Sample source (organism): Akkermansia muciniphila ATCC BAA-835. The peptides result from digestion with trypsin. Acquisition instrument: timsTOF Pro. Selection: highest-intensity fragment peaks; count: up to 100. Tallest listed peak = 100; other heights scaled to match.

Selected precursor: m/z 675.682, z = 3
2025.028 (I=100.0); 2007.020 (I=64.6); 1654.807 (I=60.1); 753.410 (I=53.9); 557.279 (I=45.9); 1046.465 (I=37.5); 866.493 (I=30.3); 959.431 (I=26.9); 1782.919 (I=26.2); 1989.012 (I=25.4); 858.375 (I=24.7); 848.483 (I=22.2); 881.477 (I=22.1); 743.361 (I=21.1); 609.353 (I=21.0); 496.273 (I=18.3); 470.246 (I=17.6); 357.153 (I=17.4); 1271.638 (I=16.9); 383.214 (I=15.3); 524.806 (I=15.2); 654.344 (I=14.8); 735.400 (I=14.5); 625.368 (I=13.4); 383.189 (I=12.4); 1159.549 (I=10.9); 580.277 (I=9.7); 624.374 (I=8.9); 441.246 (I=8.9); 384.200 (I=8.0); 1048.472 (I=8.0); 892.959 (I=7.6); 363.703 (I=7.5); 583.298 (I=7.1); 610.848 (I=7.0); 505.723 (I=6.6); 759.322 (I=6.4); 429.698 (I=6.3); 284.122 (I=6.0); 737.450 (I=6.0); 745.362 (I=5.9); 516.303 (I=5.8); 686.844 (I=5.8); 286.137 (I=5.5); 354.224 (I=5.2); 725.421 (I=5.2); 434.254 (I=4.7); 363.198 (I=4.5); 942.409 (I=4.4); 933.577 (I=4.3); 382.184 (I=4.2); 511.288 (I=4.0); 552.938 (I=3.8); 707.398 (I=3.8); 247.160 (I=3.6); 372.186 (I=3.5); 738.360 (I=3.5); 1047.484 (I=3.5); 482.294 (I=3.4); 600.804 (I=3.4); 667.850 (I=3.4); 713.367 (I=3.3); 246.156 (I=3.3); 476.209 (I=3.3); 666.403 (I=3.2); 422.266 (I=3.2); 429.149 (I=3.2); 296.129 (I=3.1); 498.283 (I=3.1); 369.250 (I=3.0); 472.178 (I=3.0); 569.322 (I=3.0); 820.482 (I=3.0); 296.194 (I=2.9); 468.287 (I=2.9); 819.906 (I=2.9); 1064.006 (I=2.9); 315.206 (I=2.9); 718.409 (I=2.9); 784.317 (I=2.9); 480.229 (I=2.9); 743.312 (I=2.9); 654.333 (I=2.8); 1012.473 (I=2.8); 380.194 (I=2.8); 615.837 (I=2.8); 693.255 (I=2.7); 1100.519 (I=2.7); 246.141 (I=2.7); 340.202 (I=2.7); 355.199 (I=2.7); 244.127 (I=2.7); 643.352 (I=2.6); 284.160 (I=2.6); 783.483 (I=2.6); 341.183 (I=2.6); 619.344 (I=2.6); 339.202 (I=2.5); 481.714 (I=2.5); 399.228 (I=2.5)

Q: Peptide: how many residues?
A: It has 18 residues.

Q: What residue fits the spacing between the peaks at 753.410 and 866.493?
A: gap=113.083; residue=leucine or isoleucine (L/I); residue mass=113.084

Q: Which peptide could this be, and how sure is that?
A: ELKPDAVIISTDWSSHAR [99%]

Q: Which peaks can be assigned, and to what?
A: y2 246.16; int PDA 284.12; int DAV 286.14; int KPD 341.18; y6++ 372.19; int PDAV 383.19; y3 383.21; y7++ 429.70; b4 468.29; y4 470.25; y8++ 480.23; int PDAVI 496.27; b10-H2O++ 524.81; y5 557.28; y10++ 580.28; b5 583.30; b6 654.34; y13-NH3++ 713.37; a7 725.42; b7-H2O 735.40; y6 743.36; b7 753.41; b8-H2O 848.48; y7 858.38; b8 866.49; y8-NH3 942.41; y8 959.43; y9 1046.47; y10 1159.55; y15 1654.81; y16 1782.92; precursor 2025.03

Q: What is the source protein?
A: Glycosyl hydrolase family 109 protein 2 (Amuc_0920, B2UQL7), residues 136 to 153.